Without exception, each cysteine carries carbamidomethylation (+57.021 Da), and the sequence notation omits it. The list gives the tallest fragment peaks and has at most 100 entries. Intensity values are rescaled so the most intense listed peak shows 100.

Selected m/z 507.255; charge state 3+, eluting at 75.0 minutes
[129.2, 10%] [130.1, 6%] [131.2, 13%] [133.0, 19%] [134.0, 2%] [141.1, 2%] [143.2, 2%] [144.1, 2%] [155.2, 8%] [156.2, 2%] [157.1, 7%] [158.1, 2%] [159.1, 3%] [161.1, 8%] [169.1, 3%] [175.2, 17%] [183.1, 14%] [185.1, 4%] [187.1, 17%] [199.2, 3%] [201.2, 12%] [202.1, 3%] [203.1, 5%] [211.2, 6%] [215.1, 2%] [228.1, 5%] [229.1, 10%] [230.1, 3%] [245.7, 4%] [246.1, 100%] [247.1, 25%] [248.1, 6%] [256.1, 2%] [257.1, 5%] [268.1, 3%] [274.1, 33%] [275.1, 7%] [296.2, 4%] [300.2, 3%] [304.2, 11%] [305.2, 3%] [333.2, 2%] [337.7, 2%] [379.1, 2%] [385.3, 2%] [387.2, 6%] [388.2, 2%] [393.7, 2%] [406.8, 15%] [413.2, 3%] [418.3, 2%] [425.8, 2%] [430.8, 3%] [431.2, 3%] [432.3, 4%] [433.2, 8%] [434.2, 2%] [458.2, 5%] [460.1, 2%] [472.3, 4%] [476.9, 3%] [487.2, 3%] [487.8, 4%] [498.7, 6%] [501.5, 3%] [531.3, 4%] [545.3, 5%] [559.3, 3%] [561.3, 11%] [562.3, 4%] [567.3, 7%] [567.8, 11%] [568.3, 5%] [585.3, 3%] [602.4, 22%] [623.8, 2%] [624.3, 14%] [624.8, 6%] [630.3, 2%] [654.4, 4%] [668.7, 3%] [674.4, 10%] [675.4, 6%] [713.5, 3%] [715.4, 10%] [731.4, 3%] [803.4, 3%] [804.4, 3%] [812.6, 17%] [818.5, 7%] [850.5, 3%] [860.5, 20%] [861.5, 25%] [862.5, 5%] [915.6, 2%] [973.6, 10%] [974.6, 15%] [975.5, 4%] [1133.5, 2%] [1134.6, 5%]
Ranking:
- CILCIGELKEER - 99%
Calculated monoisotopic mass: 1518.7534 Da
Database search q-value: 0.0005
Source protein: Triosephosphate isomerase (AB1Y20_005136, A0AB34J5P9)
Precursor neutral mass: 1518.743 Da
Order not fixed by the main ion series: C1-I2
Marked peaks:
ion	m/z
y1	175.2
y2	304.2
y3	433.2
y4	561.3
y5	674.4
y6	803.4
y7	860.5
y7++	430.8
y8	973.6
y9	1133.5
y9++	567.8
y10++	624.3
b2	274.1
b3	387.2
y1-H2O	157.1
a1	133.0
a2	246.1
b3 iso1	388.2
y3 iso1	434.2
y4 iso1	562.3

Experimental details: The sample is from Prymnesium parvum. The enzyme used for digestion was trypsin. For these measurements the instrument was Orbitrap Fusion and fragmentation was done by HCD. Fragments were measured at unit resolution, so match them within 0.5 m/z.